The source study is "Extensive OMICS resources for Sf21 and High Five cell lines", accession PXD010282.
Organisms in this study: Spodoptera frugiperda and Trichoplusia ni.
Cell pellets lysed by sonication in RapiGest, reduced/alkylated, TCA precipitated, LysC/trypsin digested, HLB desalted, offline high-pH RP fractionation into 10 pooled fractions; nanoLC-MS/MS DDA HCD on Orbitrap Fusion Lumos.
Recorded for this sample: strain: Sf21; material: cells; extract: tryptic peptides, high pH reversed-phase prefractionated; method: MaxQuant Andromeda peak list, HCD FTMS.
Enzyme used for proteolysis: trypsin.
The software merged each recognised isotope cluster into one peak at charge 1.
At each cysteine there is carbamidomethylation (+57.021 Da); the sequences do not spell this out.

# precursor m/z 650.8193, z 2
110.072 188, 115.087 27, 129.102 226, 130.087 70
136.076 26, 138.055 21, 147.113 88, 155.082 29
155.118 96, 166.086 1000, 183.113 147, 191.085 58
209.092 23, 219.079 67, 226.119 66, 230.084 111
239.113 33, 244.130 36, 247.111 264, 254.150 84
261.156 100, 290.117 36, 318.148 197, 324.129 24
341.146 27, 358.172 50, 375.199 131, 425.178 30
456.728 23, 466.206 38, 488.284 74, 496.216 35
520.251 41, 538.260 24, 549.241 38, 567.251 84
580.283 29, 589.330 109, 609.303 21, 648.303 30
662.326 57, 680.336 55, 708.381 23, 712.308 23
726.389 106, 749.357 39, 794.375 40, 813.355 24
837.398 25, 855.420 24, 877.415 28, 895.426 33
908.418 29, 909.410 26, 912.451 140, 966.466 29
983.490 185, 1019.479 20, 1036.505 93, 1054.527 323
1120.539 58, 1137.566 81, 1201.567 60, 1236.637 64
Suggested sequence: VM(+15.99)AAGEHTINNK
Confidence: near certain
Molecular formula: C53H89N17O19S
Theoretical neutral mass: 1299.6241 Da
Precursor mass error: -0.1 ppm
Matched intensity: 58%
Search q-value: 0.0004
Measured neutral mass: 1299.624 Da
Order not shown by the fragments: G5-E6
Fragment assignments:
110.072 188 "H immonium", 115.087 27 "none", 129.102 226 "y(1)-H2O+", 130.087 70 "y(1)-NH3+"
136.076 26 "none", 138.055 21 "none", 147.113 88 "y(1)+", 155.082 29 "none"
155.118 96 "none", 166.086 1000 "none", 183.113 147 "b(2)-CH4SO+", 191.085 58 "int(M(+15.99)A-CO)"
209.092 23 "none", 219.079 67 "int(M(+15.99)A)", 226.119 66 "none", 230.084 111 "none"
239.113 33 "int(HT)", 244.130 36 "y(2)-NH3+", 247.111 264 "b(2)+", 254.150 84 "b(3)-CH4SO+"
261.156 100 "y(2)+", 290.117 36 "int(M(+15.99)AA)", 318.148 197 "b(3)+", 324.129 24 "int(GEH)"
341.146 27 "none", 358.172 50 "y(3)-NH3+", 375.199 131 "y(3)+", 425.178 30 "int(GEHT)"
456.728 23 "y(8)++", 466.206 38 "none", 488.284 74 "y(4)+", 496.216 35 "none"
520.251 41 "none", 538.260 24 "none", 549.241 38 "none", 567.251 84 "none"
580.283 29 "none", 589.330 109 "y(5)+", 609.303 21 "none", 648.303 30 "none"
662.326 57 "none", 680.336 55 "none", 708.381 23 "y(6)-H2O+", 712.308 23 "b(7)+"
726.389 106 "y(6)+", 749.357 39 "b(8)-CH4SO+", 794.375 40 "none", 813.355 24 "b(8)+"
837.398 25 "none", 855.420 24 "none", 877.415 28 "none", 895.426 33 "y(8)-NH3+"
908.418 29 "none", 909.410 26 "none", 912.451 140 "y(8)+", 966.466 29 "y(9)-NH3+"
983.490 185 "y(9)+", 1019.479 20 "none", 1036.505 93 "none", 1054.527 323 "y(10)+"
1120.539 58 "none", 1137.566 81 "y(11)-CH4SO+", 1201.567 60 "y(11)+", 1236.637 64 "none"